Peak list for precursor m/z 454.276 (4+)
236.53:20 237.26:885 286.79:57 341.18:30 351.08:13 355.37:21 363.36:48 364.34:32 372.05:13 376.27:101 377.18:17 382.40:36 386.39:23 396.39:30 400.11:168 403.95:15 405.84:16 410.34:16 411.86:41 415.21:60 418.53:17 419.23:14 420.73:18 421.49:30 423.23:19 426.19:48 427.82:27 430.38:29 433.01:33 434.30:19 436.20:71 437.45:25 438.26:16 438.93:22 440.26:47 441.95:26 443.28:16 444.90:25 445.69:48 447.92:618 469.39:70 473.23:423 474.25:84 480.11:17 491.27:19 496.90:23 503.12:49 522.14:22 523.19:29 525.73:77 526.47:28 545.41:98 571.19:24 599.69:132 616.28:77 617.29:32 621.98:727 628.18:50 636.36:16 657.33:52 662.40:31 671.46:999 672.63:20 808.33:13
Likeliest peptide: [TMT6plex]-LVEGPPPPPEVPK[TMT6plex] 99%
Formula: C80[13C]8H142N16[15N]2O22; Monoisotopic mass: 1813.0755 Da; Explained intensity: 71%; Bonds covered: 9 of 12; From protein: Large ribosomal subunit protein uL22m (Mrpl22, Q8BU88); Position in protein: 172-184; Taxon: Mus musculus
Peak assignments: 671.46 (b11^2+), 237.26 (y2^2+), 621.98 (b10^2+), 447.92 (y6^2+), 473.23 (y2), 400.11 (y5^2+), 376.27 (y1), 545.41 (y8^2+), 474.25 (y2 13C), 628.18 (b4), 571.19 (b3), 496.90 (y7^2+), 377.18 (y1 13C)

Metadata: Species: Mus musculus. Digest: trypsin. The fragmentation method was CID. MS2 resolution: low (0.5 m/z tolerance).